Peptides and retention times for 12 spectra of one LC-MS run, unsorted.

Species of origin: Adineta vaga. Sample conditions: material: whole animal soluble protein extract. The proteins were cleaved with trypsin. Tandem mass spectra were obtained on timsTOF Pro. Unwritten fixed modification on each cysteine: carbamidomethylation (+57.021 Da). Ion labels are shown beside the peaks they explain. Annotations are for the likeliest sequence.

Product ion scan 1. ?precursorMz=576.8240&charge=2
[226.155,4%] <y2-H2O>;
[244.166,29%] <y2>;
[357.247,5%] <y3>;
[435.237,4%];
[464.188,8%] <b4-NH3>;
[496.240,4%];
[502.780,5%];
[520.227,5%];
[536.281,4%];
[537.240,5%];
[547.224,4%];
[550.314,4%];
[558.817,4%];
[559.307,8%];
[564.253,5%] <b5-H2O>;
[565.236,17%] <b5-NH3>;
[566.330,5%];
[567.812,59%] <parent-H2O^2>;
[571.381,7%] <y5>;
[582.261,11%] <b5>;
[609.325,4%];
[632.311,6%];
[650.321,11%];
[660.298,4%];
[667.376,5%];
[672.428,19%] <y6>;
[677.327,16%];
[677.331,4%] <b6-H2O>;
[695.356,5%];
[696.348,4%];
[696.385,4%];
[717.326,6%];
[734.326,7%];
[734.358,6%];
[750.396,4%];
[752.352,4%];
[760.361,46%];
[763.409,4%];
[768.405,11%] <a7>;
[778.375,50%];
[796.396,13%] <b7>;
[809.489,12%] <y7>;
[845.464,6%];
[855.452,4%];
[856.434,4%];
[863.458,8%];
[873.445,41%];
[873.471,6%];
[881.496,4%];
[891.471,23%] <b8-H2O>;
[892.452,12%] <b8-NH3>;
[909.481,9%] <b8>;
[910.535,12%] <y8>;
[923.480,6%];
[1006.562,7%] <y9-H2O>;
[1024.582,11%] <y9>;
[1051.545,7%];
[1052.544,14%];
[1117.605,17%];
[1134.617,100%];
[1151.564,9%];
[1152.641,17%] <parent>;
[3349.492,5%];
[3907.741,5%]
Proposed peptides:
1. QNTHTLTLPK [0.99]
RT: 16.6 min

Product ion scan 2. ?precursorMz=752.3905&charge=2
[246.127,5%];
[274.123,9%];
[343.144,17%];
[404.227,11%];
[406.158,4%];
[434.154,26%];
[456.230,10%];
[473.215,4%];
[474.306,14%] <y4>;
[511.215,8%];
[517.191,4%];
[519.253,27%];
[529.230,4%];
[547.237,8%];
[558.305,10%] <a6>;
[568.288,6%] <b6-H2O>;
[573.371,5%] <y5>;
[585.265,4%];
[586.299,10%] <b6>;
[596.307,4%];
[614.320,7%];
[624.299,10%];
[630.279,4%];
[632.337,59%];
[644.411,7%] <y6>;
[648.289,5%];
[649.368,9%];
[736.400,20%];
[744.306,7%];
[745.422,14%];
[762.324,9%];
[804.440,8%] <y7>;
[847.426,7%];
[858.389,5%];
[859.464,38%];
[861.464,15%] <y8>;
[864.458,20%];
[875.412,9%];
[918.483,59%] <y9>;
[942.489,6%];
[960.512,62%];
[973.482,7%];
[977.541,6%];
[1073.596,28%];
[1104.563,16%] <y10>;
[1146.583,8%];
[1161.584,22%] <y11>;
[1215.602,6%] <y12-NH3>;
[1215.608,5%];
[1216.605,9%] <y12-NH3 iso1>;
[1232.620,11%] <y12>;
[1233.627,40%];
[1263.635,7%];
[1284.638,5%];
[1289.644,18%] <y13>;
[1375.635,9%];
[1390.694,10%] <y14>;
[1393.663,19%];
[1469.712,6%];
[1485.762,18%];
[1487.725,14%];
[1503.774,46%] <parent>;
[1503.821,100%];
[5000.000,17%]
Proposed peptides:
1. LTGAGWGGCAVSLVR [0.99]
RT: 57.2 min

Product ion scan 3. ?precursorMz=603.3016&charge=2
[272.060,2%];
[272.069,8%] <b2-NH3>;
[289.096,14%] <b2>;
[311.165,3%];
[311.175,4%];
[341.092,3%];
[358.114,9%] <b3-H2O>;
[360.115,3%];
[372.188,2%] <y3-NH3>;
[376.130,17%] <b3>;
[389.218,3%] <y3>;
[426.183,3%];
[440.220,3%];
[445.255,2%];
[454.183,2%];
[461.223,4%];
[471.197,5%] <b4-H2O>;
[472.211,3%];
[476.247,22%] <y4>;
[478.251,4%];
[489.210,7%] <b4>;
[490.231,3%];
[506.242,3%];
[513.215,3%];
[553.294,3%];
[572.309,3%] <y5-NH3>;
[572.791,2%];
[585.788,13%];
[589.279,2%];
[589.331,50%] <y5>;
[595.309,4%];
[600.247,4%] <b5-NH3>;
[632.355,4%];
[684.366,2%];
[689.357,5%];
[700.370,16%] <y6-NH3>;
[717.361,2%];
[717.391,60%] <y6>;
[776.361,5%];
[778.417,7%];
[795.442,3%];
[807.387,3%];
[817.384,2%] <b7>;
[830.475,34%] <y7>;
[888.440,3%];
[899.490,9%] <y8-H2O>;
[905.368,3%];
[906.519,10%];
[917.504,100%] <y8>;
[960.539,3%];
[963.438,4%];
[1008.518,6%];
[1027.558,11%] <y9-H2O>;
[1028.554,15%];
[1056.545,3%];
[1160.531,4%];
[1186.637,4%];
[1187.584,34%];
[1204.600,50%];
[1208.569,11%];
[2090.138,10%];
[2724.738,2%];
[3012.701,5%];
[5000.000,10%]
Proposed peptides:
1. CQSLQLSVDR [0.99]
RT: 33.3 min

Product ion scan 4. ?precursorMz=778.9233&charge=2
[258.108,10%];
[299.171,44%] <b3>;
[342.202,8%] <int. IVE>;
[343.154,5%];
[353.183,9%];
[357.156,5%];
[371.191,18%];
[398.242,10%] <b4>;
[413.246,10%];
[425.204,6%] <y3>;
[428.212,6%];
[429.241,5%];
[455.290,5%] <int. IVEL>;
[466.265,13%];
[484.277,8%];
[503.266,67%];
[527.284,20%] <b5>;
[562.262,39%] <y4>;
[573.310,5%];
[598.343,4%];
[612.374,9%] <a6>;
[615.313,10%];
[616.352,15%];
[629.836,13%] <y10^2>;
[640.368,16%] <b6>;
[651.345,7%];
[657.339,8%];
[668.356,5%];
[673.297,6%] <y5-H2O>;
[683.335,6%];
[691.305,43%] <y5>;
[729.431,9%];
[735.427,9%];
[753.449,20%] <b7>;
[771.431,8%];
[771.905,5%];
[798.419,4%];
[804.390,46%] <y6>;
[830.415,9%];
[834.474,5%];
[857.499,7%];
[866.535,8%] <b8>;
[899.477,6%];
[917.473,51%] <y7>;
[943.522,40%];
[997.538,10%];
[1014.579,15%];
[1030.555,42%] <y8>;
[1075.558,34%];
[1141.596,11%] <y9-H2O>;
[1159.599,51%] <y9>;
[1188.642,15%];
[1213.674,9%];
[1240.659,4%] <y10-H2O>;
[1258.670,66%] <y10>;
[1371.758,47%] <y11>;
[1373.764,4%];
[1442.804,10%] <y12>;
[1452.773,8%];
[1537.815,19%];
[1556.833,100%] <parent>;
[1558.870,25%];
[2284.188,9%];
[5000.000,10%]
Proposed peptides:
1. NAIVELLIEHYDK [0.99]
Likely co-fragmented peptide: EQIIMSQILPCVK (2+, m/z 779.92): 258.108 b2, 371.191 b3, 484.277 b4, 503.266 y4, 615.313 b5, 616.352 y5, 729.431 y6, 1075.558 y9, 1188.642 y10
RT: 72.7 min

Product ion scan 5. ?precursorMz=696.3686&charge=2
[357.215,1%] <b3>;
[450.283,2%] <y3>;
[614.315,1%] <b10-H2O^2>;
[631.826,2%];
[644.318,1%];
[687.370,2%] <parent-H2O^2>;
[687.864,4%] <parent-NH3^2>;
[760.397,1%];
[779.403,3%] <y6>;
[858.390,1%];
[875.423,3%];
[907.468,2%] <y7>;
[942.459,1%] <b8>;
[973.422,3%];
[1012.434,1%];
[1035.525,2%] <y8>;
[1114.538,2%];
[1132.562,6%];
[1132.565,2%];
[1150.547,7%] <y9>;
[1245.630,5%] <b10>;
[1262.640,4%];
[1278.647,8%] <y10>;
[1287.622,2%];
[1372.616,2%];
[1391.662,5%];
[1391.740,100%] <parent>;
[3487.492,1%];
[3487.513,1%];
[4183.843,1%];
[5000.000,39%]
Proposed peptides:
1. IKDQQAEEFRK [0.99]
RT: 6.2 min

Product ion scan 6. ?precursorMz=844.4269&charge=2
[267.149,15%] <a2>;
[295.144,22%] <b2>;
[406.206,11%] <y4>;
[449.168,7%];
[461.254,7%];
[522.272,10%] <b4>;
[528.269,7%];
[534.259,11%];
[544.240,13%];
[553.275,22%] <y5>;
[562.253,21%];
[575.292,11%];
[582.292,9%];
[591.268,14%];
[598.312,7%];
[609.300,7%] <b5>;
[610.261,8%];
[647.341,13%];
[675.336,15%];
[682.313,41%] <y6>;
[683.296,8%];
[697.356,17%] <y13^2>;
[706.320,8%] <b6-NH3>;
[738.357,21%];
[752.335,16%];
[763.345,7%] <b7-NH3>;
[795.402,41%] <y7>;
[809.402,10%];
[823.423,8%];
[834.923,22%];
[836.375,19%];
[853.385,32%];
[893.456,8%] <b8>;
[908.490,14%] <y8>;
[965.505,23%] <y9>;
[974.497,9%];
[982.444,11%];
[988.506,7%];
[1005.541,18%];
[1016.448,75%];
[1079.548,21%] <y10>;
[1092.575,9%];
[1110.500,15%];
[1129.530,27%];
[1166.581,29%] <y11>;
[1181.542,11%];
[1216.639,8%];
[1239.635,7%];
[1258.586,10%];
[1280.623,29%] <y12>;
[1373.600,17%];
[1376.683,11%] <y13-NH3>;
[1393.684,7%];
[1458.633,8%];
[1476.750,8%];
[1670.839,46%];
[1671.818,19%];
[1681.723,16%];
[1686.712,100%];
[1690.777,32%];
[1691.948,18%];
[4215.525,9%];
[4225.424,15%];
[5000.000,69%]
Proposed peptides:
1. FFINSNGLIEFSGSR [0.99]
RT: 77.9 min

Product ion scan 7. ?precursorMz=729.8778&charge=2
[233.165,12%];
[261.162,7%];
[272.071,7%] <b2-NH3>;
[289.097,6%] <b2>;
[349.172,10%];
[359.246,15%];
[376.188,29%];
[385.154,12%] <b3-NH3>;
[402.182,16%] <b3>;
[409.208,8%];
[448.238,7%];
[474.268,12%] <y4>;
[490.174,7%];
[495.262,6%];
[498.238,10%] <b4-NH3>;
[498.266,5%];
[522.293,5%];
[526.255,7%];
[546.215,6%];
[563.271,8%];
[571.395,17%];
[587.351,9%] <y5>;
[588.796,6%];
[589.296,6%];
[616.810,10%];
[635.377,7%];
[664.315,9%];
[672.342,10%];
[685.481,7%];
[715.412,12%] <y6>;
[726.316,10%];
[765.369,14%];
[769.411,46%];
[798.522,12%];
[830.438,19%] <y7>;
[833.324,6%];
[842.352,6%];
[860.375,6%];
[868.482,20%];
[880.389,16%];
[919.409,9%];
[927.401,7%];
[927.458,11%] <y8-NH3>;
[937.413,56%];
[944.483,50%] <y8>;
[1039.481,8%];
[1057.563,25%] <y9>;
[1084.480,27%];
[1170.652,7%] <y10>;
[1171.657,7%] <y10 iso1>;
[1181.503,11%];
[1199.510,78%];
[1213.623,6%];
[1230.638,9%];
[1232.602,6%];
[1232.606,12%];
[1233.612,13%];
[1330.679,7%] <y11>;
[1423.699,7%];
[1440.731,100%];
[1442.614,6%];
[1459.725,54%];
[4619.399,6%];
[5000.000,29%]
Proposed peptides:
1. QCLINDQIDALR [0.99]
Likely co-fragmented peptide: EPGPSDNQLIDFK (2+, m/z 730.36): 409.208 y3, 522.293 y4, 635.377 y5, 1233.612 y11
RT: 54.8 min

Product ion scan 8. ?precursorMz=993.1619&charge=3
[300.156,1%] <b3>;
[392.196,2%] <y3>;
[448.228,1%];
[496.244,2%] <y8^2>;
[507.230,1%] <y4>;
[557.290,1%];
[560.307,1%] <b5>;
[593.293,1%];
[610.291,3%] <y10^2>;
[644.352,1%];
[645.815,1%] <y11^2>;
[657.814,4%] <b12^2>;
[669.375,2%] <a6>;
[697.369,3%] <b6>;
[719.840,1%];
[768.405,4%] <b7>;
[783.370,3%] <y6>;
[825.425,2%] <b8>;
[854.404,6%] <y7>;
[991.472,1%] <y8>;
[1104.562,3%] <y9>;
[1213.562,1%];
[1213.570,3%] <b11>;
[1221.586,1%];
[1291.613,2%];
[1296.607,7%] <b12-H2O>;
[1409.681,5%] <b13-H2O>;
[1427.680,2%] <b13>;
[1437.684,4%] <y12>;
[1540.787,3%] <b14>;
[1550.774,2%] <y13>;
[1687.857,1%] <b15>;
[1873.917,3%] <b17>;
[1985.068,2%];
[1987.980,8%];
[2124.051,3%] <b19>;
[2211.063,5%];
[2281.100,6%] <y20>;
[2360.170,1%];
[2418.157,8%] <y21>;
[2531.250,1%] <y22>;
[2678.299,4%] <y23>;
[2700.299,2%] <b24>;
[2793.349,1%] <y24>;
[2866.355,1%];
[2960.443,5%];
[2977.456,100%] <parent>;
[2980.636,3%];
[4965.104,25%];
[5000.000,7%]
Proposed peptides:
1. IADFLHAGCEVTILFADLHAYLDNMK [0.99]
RT: 99.2 min

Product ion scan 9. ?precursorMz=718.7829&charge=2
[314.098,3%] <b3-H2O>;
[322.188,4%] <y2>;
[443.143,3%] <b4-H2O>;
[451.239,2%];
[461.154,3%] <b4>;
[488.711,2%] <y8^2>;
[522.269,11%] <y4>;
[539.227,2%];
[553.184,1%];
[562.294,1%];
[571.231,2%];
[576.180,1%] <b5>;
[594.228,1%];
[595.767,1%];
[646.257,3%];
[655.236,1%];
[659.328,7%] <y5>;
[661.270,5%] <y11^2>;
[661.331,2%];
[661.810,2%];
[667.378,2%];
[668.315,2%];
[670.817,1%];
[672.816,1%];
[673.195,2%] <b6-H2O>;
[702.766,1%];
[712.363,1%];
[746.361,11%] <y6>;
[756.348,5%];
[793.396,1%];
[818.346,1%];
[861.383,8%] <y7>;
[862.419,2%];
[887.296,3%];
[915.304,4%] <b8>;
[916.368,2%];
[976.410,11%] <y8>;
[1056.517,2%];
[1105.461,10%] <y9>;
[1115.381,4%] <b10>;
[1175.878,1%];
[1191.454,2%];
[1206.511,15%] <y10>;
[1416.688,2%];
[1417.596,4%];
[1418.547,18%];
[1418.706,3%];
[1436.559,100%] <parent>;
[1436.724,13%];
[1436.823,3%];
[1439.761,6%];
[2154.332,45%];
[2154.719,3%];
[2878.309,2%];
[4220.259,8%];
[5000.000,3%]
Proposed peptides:
1. DDTEDDSHAEFR [0.99]
RT: 16.7 min

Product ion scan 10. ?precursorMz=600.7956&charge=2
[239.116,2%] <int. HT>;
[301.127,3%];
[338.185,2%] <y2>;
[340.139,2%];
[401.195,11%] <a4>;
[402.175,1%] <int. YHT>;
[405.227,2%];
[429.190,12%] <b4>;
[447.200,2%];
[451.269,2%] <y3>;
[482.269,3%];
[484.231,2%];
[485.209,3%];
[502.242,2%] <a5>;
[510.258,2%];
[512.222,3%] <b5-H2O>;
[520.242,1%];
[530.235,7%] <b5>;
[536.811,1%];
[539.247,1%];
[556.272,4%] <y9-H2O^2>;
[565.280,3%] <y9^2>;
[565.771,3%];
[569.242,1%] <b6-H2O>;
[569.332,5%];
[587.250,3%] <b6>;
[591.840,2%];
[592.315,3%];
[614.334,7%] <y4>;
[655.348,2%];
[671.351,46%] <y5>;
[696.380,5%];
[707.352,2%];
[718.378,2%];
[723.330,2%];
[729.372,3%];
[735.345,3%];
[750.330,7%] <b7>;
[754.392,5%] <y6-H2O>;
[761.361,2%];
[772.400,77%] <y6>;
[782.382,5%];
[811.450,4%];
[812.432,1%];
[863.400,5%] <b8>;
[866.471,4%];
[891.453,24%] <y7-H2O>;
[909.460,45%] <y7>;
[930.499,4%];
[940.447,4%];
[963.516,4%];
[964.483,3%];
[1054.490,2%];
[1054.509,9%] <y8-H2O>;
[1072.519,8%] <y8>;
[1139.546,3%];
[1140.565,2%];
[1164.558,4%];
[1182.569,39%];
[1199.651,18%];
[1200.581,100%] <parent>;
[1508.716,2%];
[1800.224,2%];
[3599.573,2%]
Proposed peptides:
1. AGYHTGYIYR [0.99]
RT: 17.8 min

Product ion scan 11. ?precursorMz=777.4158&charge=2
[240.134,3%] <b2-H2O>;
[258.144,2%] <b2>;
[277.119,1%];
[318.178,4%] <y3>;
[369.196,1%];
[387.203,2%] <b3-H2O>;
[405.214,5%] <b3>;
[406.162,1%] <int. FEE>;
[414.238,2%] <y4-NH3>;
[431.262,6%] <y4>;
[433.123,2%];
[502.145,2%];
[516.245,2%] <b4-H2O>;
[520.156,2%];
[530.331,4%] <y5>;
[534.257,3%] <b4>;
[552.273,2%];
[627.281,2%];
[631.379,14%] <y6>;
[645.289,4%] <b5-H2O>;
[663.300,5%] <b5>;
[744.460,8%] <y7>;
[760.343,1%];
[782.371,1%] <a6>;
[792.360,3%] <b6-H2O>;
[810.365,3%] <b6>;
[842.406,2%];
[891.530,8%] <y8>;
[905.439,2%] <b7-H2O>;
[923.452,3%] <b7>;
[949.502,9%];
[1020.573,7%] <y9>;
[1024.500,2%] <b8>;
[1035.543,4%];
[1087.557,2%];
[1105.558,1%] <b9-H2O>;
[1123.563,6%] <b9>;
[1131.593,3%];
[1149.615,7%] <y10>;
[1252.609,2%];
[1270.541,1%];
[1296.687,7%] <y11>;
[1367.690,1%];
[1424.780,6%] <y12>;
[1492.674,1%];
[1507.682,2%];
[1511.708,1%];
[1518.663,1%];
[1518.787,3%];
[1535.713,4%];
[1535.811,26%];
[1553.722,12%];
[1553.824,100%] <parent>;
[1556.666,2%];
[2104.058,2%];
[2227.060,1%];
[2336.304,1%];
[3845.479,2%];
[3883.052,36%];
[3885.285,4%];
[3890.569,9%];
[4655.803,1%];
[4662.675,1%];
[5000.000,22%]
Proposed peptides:
1. EKFEEFITVINGK [0.99]
RT: 62.4 min

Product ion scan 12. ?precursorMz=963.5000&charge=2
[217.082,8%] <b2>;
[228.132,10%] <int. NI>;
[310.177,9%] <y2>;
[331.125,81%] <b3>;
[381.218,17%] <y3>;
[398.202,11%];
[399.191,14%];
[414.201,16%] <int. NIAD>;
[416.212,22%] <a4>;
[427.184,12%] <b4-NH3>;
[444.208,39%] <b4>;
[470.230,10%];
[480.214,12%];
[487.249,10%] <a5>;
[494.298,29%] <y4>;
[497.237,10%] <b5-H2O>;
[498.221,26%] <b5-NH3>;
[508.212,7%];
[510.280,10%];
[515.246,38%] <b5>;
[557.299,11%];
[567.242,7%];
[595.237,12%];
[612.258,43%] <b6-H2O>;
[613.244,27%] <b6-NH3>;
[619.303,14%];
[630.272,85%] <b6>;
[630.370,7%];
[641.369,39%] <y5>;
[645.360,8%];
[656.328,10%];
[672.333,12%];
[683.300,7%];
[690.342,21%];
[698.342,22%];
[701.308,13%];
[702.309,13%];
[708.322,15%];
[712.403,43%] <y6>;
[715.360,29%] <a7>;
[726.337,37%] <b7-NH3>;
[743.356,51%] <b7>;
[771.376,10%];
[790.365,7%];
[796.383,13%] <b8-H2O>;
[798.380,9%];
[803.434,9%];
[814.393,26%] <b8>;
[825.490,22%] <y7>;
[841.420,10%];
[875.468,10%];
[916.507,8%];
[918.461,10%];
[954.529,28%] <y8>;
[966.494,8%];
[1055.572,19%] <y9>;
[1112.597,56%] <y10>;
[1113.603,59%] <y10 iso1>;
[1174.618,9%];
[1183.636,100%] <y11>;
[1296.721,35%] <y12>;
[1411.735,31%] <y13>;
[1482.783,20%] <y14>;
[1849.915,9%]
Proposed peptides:
1. SENIADIAGTELAFLAYK [0.99]
RT: 93.6 min